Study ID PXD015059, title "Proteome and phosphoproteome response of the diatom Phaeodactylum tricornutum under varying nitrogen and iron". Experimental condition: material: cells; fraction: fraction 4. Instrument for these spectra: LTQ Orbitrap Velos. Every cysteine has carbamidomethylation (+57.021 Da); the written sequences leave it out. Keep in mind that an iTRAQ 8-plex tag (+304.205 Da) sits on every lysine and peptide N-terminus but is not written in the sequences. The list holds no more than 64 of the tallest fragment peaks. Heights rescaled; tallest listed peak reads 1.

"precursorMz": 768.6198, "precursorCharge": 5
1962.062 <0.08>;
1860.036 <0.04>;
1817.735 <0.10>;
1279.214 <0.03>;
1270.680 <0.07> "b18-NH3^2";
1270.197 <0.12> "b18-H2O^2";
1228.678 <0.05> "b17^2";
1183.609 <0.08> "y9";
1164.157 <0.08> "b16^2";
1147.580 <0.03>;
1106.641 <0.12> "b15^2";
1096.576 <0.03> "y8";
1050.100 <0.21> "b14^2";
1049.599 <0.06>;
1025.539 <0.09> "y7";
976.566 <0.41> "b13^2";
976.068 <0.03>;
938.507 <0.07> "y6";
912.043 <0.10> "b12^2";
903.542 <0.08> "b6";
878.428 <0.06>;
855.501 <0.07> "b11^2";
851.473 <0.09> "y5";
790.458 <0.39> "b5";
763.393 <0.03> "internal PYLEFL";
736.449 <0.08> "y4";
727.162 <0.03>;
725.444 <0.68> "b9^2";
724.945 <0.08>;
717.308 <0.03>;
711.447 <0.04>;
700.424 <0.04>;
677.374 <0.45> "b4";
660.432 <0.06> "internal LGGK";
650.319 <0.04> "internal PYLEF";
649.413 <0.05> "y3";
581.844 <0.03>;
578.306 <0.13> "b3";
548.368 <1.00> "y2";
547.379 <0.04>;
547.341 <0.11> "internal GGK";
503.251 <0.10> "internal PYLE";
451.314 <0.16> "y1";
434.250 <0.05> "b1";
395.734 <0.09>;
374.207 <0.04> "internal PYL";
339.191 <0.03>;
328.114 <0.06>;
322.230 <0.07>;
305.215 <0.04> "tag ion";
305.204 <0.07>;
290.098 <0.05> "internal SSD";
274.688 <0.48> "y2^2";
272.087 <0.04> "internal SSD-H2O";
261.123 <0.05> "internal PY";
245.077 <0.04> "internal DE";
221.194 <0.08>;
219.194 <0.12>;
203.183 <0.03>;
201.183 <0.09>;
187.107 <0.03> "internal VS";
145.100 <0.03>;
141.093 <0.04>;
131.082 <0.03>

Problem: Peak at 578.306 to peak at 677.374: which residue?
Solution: gap=99.068; residue=valine (V); residue mass=99.068

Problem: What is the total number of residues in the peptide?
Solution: Residues: 28.

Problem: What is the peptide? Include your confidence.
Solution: ESGVLLGGKPYLEFLDETVSASSDSTPK, 99%

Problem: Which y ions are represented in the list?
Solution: y1, y2, y3, y4, y5, y6, y7, y8 and y9.

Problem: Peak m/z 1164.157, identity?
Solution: Identity of m/z 1164.157: b16^2 - the first 16 residues (ESGVLLGGKPYLEFLD), charge 2+.